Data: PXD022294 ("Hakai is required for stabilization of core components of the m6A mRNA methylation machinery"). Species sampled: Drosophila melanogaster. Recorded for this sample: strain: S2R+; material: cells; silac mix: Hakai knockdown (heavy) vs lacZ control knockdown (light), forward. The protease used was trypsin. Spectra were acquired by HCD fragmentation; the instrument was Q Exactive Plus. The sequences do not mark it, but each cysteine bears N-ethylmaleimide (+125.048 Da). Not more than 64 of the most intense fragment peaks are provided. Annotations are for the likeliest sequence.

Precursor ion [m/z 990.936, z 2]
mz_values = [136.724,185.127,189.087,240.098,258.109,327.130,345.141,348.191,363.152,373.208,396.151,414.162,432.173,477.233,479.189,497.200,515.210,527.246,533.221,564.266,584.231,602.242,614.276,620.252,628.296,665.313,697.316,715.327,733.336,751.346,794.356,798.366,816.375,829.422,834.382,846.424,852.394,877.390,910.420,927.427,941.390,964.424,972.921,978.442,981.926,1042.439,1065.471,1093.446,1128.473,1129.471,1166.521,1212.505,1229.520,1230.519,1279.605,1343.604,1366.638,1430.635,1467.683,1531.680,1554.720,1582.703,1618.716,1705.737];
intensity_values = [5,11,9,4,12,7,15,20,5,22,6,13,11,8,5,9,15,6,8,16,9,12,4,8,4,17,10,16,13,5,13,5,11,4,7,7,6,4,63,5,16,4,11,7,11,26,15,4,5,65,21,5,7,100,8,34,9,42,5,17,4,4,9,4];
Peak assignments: 185.127 y(1); 189.087 b(2); 258.109 b(3)-H2O; 345.141 b(4)-H2O; 348.191 y(2); 363.152 b(4); 432.173 b(5)-H2O; 477.233 y(3); 533.221 b(6)-H2O; 564.266 y(4); 620.252 b(7)-H2O; 665.313 y(5); 733.336 b(8)-H2O; 751.346 b(8); 794.356 y(6); 834.382 b(9)-H2O; 852.394 b(9); 877.390 y(7)-CH4SO; 941.390 y(7); 978.442 y(8)-CH4SO; 981.926 precursor-H2O 2+; 1042.439 y(8); 1065.471 y(9)-CH4SO; 1129.471 y(9); 1166.521 y(10)-CH4SO; 1212.505 y(10)-H2O; 1230.519 y(10); 1279.605 y(11)-CH4SO; 1343.604 y(11); 1366.638 y(12)-CH4SO; 1430.635 y(12); 1467.683 y(13)-CH4SO; 1531.680 y(13); 1554.720 y(14)-CH4SO; 1618.716 y(14); 1705.737 y(15)
Ranked matches: {"TSSSSTSLTSTM[+15.9949]ETSEYR[+10.0083]": 0.99}
Modified residues: oxidation on M12 and a heavy SILAC label on R18
Calculated mass: 1979.8505 Da
Intensity explained: 68%
Backbone bonds with an ion: 16 of 17
Protein: Nuclear pore complex protein Nup50 (Nup50, Q7K0D8)